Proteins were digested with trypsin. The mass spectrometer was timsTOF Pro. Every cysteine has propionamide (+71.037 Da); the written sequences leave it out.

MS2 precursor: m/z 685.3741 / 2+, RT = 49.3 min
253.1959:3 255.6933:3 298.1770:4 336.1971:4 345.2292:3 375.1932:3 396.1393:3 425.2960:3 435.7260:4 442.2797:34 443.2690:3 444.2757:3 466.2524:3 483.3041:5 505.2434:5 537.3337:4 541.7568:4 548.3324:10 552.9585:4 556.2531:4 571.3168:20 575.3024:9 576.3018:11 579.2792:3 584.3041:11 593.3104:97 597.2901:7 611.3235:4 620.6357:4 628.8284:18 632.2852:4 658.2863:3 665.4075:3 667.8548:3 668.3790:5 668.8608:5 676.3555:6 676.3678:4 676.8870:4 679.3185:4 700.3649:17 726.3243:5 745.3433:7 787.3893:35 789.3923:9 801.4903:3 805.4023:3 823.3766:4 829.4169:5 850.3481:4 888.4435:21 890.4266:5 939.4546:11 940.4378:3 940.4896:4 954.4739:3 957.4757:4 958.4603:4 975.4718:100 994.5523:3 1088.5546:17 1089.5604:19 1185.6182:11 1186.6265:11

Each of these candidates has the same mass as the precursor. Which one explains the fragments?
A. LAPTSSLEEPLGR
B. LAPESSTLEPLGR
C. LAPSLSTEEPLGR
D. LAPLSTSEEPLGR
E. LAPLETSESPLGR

D fits best. Number of matched b and y ions: 8 for A, 7 for B, 9 for C, 11 for D and 7 for E.

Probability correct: 0.99
Peak labels:
975.4718,y(9)
593.3104,y(11)++
787.3893,y(7)
442.2797,y(4)
888.4435,y(8)
571.3168,y(5)
1089.5604,y(10) 13C
628.8284,y(12)++
700.3649,y(6)
1088.5546,y(10)
584.3041,y(11)-H2O++
1186.6265,y(11) 13C
1185.6182,y(11)
298.1770,internal-PLS
957.4757,y(9)-H2O
435.7260,y(8)-H2O++
676.3678,precursor-H2O++
958.4603,y(9)-NH3
345.2292,y(3)